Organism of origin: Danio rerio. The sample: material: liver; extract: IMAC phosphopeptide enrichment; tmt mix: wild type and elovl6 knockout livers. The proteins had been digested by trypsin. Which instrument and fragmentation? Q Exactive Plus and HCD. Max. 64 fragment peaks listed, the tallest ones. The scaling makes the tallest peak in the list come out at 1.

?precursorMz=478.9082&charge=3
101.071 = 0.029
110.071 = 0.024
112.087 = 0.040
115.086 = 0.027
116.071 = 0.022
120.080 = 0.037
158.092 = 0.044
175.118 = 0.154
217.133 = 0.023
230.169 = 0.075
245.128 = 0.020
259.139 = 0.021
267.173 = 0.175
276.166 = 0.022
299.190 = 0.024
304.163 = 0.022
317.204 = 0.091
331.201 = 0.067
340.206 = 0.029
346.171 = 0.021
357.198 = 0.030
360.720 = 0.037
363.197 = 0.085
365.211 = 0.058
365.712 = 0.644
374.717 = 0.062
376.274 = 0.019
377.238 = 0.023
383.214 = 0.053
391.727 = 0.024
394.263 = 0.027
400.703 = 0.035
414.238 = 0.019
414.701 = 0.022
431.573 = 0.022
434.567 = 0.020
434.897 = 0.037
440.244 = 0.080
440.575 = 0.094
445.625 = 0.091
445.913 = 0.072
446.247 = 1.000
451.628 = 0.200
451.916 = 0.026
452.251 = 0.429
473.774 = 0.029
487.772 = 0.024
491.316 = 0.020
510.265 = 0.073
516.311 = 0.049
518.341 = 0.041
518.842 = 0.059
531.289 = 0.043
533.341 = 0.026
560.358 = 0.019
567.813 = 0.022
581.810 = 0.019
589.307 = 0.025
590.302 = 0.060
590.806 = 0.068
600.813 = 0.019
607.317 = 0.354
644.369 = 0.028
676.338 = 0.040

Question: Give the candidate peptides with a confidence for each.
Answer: (tmt)-FRQS(ph)PFSTR
Match confidence: 99%
Other candidates: -

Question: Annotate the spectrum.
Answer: y1 175.118 | y2 276.166 | y3 363.197 | y4 510.265 | y5 607.317 | y5 2+ 304.163 | b1 377.238 | b2 533.341 | b2 2+ 267.173 | b3 2+ 331.201 | b4 2+ 414.701 | y1-NH3 158.092 | y2-NH3 259.139 | y3-NH3 346.171 | y5-H2O 589.307 | y6-H3PO4 676.338 | b2-NH3 516.311 | b3-NH3 644.369 | b4-H3PO4 2+ 365.712 | b5-H3PO4 2+ 414.238 | b6-H3PO4 2+ 487.772 | b7-H3PO4 2+ 531.289 | b8-H3PO4 2+ 581.810 | precursor-H3PO4 3+ 446.247 | internal-PF-CO 217.133 | internal-PF 245.128 | imm(Q) 101.071 | imm(R-NH3) 112.087 | imm(F) 120.080 | whole tag 230.169

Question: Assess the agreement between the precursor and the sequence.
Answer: Calculated m/z: 478.9079; error: +0.6 ppm.

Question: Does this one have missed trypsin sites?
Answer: No cut occurred after R2, so the count is 1.

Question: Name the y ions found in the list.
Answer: y1, y2, y3, y4 and y5.